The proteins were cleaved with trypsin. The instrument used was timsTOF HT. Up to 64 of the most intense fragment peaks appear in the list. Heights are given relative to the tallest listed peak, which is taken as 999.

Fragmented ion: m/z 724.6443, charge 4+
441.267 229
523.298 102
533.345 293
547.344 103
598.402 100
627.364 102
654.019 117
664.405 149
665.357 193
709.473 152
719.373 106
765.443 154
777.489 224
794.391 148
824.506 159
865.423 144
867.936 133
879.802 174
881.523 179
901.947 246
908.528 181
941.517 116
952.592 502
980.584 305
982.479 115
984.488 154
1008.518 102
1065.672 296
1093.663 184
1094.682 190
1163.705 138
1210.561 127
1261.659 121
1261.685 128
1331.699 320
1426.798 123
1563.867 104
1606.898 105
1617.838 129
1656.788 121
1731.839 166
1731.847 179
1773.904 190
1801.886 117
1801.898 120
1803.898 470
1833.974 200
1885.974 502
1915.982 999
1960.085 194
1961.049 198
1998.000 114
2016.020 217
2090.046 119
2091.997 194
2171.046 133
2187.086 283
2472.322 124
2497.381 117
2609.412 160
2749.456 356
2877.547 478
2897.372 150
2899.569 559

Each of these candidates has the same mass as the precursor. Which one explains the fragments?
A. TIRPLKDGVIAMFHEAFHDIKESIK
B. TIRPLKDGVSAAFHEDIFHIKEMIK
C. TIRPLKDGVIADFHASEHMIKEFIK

C
The b and y ions that match come to 12 for A, 9 for B and 19 for C.

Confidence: 99%
Annotated peaks: 664.405 = y5, 777.489 = y6, 908.528 = y7, 523.298 = y8(2+), 1261.659 = y10, 1731.847 = y14, 901.947 = y15(2+), 1915.982 = y16, 2187.086 = y19, 709.473 = b6, 824.506 = b7, 881.523 = b8, 441.267 = b8(2+), 980.584 = b9, 1093.663 = b10, 547.344 = b10(2+), 1426.798 = b13, 1563.867 = b14, 2749.456 = b24, 1998.000 = y17-NH3, 1833.974 = b17-NH3, 952.592 = a9
Likely co-fragmented peptide: GTEIILHIAEDSTEFLEEK [z=3] - 794.391 = y6, 982.479 = y8, 1773.904 = y15, 2016.020 = y17